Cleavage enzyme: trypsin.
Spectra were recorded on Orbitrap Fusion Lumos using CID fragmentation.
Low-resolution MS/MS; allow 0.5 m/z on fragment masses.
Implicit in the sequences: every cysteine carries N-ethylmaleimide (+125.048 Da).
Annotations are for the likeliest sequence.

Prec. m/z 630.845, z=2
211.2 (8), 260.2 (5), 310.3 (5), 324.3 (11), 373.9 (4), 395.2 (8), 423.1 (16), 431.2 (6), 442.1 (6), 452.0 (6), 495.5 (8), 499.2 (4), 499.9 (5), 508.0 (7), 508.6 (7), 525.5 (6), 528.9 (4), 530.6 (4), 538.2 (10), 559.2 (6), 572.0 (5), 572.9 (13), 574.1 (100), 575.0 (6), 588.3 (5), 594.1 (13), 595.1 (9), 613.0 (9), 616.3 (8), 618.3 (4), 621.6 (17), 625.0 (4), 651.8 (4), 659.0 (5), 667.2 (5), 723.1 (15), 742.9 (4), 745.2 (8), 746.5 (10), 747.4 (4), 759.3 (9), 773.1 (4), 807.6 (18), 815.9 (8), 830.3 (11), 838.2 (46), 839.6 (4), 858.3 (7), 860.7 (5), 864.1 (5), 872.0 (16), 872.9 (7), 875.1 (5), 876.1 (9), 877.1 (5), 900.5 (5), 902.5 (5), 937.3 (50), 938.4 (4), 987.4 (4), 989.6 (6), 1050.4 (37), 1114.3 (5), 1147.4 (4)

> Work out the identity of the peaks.
260.2 y2 | 373.9 y3 | 431.2 y4 | 594.1 y5 | 723.1 y6 | 838.2 y7 | 937.3 y8 | 1050.4 y9 | 1147.4 y10 | 574.1 y10^2+ | 211.2 b2 | 324.3 b3 | 423.1 b4 | 538.2 b5 | 667.2 b6 | 830.3 b7 | 395.2 a4 | 621.6 prec-H2O^2+ | 938.4 y8 isotope

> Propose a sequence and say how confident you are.
LPIVDEYGNLK - 99%

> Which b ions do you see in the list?
b2, b3, b4, b5, b6 and b7.

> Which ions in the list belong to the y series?
y2, y3, y4, y5, y6, y7, y8, y9 and y10.